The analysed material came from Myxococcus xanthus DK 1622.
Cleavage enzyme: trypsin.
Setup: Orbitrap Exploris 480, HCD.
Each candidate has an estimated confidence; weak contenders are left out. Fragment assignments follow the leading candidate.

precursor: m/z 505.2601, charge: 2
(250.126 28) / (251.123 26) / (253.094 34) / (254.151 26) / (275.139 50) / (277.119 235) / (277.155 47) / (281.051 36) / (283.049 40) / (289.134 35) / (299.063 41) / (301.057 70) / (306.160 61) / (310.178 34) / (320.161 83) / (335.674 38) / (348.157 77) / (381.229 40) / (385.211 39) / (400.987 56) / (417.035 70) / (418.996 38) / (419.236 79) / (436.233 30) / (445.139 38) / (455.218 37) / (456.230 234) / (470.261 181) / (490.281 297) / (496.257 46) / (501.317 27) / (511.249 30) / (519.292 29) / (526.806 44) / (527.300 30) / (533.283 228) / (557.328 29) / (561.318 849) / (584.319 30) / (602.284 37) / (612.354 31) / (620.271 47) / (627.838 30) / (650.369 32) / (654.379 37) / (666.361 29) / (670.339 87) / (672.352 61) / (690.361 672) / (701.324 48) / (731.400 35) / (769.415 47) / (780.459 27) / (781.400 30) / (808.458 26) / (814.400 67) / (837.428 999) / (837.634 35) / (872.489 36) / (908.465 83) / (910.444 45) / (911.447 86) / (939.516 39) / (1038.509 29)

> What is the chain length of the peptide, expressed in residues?
Residues: 9.

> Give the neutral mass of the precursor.
1008.506 Da, obtained as 2 × (m/z − 1.00728).

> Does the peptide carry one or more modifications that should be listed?
No, there is none to report.

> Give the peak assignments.
306.16 is y2 +MR, 490.28 is y4 +AL, 561.32 is y5 +A, 690.36 is y6 +E, 837.43 is y7 +F, 908.47 is y8 +A, 320.16 is b3 +TAF, 289.13 is y2-NH3, 672.35 is y6-H2O, 496.26 is p-H2O²⁺, 277.12 is internal-FE, 348.16 is internal-AFE, 385.21 is internal-EAAL

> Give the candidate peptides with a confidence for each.
TAFEAALMR
How sure: 0.99

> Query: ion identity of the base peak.
The ion observed at m/z 837.428 is y7. It represents the last 7 residues (FEAALMR), charge 1+.

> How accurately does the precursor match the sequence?
The calculated value is m/z 505.2604, and the resulting error is -0.6 ppm.